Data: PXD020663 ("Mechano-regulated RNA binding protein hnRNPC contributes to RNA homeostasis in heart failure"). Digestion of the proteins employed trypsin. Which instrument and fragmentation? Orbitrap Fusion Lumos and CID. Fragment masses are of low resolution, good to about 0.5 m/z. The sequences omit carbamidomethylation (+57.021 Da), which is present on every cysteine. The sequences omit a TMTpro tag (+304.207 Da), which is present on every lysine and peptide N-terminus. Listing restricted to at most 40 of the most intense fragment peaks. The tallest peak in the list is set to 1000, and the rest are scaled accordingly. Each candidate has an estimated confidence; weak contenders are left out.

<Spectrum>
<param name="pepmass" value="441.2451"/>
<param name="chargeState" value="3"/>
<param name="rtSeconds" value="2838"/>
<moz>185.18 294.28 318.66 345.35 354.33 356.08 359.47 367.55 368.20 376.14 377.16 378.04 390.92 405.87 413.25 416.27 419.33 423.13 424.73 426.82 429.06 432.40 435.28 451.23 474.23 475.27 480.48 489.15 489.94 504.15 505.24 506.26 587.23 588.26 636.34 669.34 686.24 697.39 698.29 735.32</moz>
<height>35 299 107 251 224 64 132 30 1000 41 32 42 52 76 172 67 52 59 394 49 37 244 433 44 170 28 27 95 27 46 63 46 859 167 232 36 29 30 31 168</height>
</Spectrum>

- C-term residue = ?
  Arginine [R].

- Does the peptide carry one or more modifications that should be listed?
  No, none.

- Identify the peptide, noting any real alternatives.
  - CNGVLEGIR [0.99]

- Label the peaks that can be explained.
  - 294.28: y5++
- 318.66: b3++
- 345.35: y3
- 359.47: b4-H2O++
- 368.20: b4++
- 424.73: b5++
- 435.28: precursor-H2O+++
- 474.23: y4
- 475.27: y4 M+1
- 489.15: b6++
- 587.23: y5
- 588.26: y5 M+1
- 636.34: b3
- 686.24: y6
- 735.32: b4

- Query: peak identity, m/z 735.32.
  At m/z 735.32: b4, corresponding to the first 4 residues (CNGV), charge 1+.

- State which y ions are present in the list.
  y3, y4, y5 and y6.